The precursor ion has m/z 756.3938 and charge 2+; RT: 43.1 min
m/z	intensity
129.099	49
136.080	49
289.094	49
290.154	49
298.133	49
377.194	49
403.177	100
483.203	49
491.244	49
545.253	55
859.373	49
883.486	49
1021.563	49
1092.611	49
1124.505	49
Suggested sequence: APNHAVSFNDAIKK [60%] or other [40%]
Measured neutral mass: 1510.773 Da
Fragment matches:
403.18 → b(4)-NH3
491.24 → b(5)
1021.56 → y(9)
1092.61 → y(10)
1124.51 → b(11)

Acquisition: Recorded for this sample: organism: Helicobacter pylori. Digestion enzyme: trypsin.